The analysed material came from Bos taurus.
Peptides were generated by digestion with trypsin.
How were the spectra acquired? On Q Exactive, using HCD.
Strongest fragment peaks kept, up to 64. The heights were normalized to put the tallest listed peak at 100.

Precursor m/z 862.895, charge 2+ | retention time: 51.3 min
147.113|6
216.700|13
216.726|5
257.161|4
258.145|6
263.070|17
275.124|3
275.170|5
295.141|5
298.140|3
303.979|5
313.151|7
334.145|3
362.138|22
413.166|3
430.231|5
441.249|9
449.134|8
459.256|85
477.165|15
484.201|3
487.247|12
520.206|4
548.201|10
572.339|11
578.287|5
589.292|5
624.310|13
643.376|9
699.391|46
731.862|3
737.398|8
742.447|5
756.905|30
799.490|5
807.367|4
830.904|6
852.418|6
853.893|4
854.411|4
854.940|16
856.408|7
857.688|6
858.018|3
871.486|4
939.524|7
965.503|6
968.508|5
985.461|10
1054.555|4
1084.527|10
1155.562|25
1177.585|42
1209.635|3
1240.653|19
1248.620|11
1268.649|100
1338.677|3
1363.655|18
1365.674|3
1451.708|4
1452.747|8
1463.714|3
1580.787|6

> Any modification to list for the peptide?
Yep: oxidation on M1.

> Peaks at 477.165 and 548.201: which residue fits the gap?
The residue mass of alanine (A) is 71.037, which matches the gap of 71.036.

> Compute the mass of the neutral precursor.
1723.775 Da = 2 × (m/z − 1.00728).

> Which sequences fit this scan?
1. M[Oxidation]DVDAPDIDIHGPEGK | 0.99

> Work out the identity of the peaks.
147.113: y1, 430.231: y4, 487.247: y5, 624.310: y6, 737.398: y7, 852.418: y8, 965.503: y9, 1177.585: y11, 589.292: y11 2+, 1248.620: y12, 1363.655: y13, 731.862: y14 2+, 263.070: b2, 362.138: b3, 477.165: b4, 548.201: b5, 298.140: b3-CH4SO, 413.166: b4-CH4SO, 484.201: b5-CH4SO, 334.145: a3, 520.206: a5, 853.893: p-H2O 2+

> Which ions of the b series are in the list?
b2, b3, b4 and b5.

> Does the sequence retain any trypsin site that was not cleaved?
Zero missed sites.

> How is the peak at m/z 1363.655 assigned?
The peak at m/z 1363.655 belongs to y13, i.e. the last 13 residues (DAPDIDIHGPEGK), charge 1+.

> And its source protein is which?
AHNAK nucleoprotein (AHNAK, A0A3Q1NE82), residues 3056 to 3071.